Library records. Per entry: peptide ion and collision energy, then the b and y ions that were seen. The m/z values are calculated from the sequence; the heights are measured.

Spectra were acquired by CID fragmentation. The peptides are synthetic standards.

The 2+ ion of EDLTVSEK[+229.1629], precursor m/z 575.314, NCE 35
245.077 3 b2
358.161 4 b3
376.276 24 y1
396.737 2 y5++
453.279 5 y6++
459.209 7 b4
505.318 18 y2
510.792 3 y7++
558.277 32 b5
592.350 100 y3
645.309 3 b6
691.419 22 y4
774.352 4 b7
792.466 11 y5
905.551 1 y6

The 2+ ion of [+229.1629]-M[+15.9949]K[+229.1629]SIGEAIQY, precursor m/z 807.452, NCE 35
560.825 19 b6++
596.344 19 b7++
652.886 35 b8++
716.915 100 b9++
934.580 4 b4
1191.681 4 b7
1304.765 12 b8

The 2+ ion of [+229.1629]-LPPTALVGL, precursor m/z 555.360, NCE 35
288.192 37 y3
343.254 25 b1
537.360 50 b3
709.445 37 b5
767.466 25 y8
822.529 100 b6
921.597 12 b7

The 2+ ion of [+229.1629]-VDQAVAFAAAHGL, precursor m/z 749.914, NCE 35
326.182 24 y3
329.239 3 b1
379.203 2 y8++
397.219 5 y4
444.266 20 b2
468.257 6 y5
539.294 8 y6
572.324 4 b3
643.361 12 b4
655.856 71 b11++
684.367 96 b12++
686.362 7 y7
742.430 11 b5
757.399 2 y8
813.467 34 b6
856.468 3 y9
927.505 2 y10
960.535 19 b7
1031.572 22 b8
1055.563 8 y11
1102.609 41 b9
1170.590 4 y12
1173.646 100 b10

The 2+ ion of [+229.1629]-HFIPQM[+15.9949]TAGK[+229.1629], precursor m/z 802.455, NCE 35
367.229 15 b1
433.297 5 y2
514.298 40 b2
627.382 100 b3
724.434 5 b4
977.529 80 y7
1090.613 15 y8
1237.681 10 y9

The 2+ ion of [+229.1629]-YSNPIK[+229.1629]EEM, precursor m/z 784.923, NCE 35
393.234 13 b1
480.266 12 b2
581.355 36 b6++
594.308 33 b3
645.877 55 b7++
691.361 6 b4
710.398 100 b8++
765.401 17 y4
804.445 10 b5
878.485 4 y5
975.538 50 y6
1089.581 14 y7
1176.613 29 y8

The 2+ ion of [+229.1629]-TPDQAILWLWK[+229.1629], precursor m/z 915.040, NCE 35
331.218 32 b1
376.276 28 y1
428.271 2 b2
543.298 100 b3
544.347 12 y6++
562.355 72 y2
643.895 1 y8++
671.356 13 b4
675.439 57 y3
742.393 29 b5
855.477 41 b6
861.518 62 y4
968.561 51 b7
974.602 52 y5
1087.687 22 y6
1154.641 37 b8
1158.724 16 y7
1267.725 41 b9
1286.782 88 y8
1401.809 2 y9
1453.804 15 b10
1498.862 94 y10

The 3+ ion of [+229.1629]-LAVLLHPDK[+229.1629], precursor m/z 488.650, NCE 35
294.681 14 y3++
363.211 10 y4++
376.276 23 y1
414.291 1 b2
438.797 28 b6++
476.295 1 y6++
491.303 2 y2
513.360 4 b3
544.837 4 b8++
561.348 1 y8++
588.355 100 y3
626.444 20 b4
725.414 2 y4
739.528 67 b5
876.587 5 b6

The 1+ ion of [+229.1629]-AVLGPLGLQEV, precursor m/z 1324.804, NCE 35
400.276 12 b2
513.360 29 b3
545.293 2 y5
570.381 26 b4
667.434 5 b5
755.430 18 y7
780.518 44 b6
812.451 32 y8
837.540 46 b7
925.535 18 y9
950.624 79 b8
1024.604 8 y10
1078.682 77 b9
1207.725 100 b10

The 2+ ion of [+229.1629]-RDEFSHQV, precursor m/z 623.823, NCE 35
246.145 3 y2
383.204 3 y3
386.271 4 b1
431.190 2 y7++
432.724 2 b5++
470.236 6 y4
501.298 42 b2
565.283 100 b7++
617.304 5 y5
630.341 2 b3
746.347 9 y6
777.409 3 b4
861.374 1 y7
864.441 4 b5
1001.500 12 b6

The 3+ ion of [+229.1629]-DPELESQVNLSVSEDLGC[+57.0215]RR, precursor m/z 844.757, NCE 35
331.220 28 y2
345.197 14 b1
388.695 4 y6++
442.250 1 b2
453.217 1 y7++
546.267 1 y9++
571.292 10 b3
646.325 5 y11++
661.356 4 y5
684.377 9 b4
703.346 5 y12++
752.880 3 y13++
776.383 2 y6
813.419 30 b5
816.910 5 y14++
860.426 13 y15++
900.451 4 b6
905.426 1 y7
924.947 2 y16++
981.489 17 y17++
992.458 2 y8
1028.510 6 b7
1046.010 2 y18++
1094.537 100 y19++
1127.578 4 b8
1178.558 3 y10
1179.576 7 b19++
1241.621 2 b9
1354.705 2 b10
1756.880 2 b14
1871.907 8 b15

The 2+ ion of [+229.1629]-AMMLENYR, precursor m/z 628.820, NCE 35
301.207 27 b1
338.182 7 y2
432.248 26 b2
452.225 65 y3
563.288 53 b3
581.268 16 y4
676.372 54 b4
694.352 19 y5
805.415 100 b5
825.392 31 y6
919.458 56 b6
956.433 39 y7
1082.521 25 b7

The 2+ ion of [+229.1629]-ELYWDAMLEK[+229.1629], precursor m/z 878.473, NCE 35
359.213 21 b1
376.276 30 y1
472.297 28 b2
505.318 16 y2
561.297 1 y7++
618.402 20 y3
635.360 43 b3
699.370 2 y9++
749.443 17 y4
820.480 94 y5
821.440 41 b4
935.507 33 y6
936.466 100 b5
1007.504 16 b6
1121.586 39 y7
1138.544 17 b7
1251.628 15 b8
1284.650 30 y8
1380.671 20 b9
1397.734 23 y9